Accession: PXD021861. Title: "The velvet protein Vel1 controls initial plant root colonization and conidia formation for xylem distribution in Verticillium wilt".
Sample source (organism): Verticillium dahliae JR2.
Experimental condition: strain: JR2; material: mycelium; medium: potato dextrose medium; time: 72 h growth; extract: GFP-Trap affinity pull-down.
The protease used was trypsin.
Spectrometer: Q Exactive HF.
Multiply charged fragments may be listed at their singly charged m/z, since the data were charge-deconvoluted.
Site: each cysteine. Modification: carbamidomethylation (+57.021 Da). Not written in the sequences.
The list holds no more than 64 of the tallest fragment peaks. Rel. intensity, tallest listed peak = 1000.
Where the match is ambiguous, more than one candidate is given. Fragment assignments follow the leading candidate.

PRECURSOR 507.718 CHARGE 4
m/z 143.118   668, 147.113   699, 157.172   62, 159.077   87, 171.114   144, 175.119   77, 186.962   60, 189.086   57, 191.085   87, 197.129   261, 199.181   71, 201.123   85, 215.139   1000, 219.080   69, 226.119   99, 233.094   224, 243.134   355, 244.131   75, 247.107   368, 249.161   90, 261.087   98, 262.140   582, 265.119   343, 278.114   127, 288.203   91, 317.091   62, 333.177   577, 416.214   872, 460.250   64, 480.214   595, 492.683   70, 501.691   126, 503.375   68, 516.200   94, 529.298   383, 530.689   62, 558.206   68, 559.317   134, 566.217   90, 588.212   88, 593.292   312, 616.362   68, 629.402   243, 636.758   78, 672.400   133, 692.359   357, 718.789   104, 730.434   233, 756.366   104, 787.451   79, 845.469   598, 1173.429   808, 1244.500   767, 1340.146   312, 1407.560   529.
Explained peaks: 147.113 = y1 +K, 262.140 = y2 +D, 333.177 = y3 +A, 480.214 = y4 +M(+15.99), 593.292 = y5 +I, 756.366 = y6 +Y, 558.206 = b4, 1173.429 = b9, 636.758 = b10++ +V, 244.131 = y2-H2O, 416.214 = y4-CH4SO, 529.298 = y5-CH4SO, 692.359 = y6-CH4SO
Peptide candidates:
  LEYNYNSHNVYIM(+15.99)ADK and a potassium ion in place of a proton (+37.956 Da), position not fixed by the fragments	high, 90%
Protein match: Green fluorescent protein (GFP, P42212); Residues: 141-156